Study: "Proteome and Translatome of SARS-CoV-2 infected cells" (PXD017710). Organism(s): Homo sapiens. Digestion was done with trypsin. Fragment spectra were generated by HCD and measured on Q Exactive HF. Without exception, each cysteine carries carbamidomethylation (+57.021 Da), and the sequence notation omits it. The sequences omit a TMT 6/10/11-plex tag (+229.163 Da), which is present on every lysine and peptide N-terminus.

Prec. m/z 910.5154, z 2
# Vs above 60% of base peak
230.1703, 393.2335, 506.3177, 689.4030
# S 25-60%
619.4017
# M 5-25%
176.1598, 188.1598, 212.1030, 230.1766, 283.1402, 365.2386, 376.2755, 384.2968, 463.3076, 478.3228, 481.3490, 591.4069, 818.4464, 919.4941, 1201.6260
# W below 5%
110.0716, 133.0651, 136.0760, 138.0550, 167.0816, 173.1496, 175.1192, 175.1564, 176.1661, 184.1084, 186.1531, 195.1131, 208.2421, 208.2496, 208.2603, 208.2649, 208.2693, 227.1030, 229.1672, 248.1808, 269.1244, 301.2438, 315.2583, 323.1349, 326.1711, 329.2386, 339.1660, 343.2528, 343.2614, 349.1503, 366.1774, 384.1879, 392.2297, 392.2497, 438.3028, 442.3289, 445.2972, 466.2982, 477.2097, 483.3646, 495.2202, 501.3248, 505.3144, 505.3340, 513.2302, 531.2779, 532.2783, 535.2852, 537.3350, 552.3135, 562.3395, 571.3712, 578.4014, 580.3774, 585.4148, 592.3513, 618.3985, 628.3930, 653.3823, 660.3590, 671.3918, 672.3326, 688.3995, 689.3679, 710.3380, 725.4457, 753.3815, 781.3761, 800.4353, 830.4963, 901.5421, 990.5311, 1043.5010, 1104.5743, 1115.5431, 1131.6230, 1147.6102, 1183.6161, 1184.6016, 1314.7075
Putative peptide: YLIPNATQ(deam)PESK, 99%
Calculated monoisotopic mass: 1819.0133 Da; Share of listed intensity explained: 77%; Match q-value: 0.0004; Protein's organism: Homo sapiens
Peak annotations: 376.2755 is y1; 463.3076 is y2; 592.3513 is y3; 689.4030 is y4; 818.4464 is y5; 919.4941 is y6; 990.5311 is y7; 1104.5743 is y8; 1201.6260 is y9; 1314.7075 is y10; 393.2335 is b1; 506.3177 is b2; 619.4017 is b3; 830.4963 is b5; 901.5421 is b6; 1131.6230 is b8; 445.2972 is y2-H2O; 671.3918 is y4-H2O; 800.4353 is y5-H2O; 1183.6161 is y9-H2O; 1184.6016 is y9-NH3; 365.2386 is a1; 478.3228 is a2; 591.4069 is a3; 184.1084 is internal PN-CO; 212.1030 is internal PN; 227.1030 is internal Q(deam)P; 283.1402 is internal PNA; 384.1879 is internal PNAT; 513.2302 is internal PNATQ(deam); 136.0760 is immonium Y; 230.1703 is intact tag